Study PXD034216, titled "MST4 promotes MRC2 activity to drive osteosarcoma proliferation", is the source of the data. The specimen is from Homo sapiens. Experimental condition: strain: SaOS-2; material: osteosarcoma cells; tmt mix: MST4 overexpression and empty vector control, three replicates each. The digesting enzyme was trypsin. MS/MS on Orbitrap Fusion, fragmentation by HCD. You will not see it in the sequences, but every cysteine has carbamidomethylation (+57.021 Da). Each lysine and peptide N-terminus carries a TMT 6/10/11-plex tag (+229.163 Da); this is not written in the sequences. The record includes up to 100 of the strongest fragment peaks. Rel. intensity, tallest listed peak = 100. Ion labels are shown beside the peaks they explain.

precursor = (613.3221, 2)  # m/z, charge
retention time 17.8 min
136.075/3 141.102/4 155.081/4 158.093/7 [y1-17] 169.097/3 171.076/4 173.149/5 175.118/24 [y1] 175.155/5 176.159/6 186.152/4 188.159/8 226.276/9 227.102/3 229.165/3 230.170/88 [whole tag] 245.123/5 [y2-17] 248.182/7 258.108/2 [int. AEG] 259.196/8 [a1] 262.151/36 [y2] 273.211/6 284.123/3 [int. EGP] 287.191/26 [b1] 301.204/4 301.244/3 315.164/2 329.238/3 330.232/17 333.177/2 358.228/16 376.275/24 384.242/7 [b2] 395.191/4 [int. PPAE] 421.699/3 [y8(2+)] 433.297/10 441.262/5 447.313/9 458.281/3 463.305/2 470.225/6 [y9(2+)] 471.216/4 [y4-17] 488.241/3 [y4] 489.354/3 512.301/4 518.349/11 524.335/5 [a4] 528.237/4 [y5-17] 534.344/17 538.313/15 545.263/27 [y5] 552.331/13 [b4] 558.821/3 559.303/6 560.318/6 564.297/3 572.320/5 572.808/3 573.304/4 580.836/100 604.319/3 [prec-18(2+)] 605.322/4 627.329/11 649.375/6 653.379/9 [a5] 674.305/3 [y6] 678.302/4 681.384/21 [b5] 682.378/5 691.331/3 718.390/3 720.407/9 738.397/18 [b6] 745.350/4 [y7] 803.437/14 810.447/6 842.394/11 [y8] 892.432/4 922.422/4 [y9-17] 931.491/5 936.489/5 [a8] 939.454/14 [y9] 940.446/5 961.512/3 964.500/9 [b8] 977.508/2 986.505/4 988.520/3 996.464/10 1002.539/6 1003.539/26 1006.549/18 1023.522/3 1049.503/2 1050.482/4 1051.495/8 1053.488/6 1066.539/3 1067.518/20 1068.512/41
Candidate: GPPAEGPESR (almost certain, 99%)
Chemical formula: C49[13C]4H85N14[15N]O18; Calculated mass: 1224.6302 Da; Explained intensity: 39%; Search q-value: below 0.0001; Taxon: Homo sapiens; Observed mass: 1224.630 Da; Order not shown by the fragments: P7-E8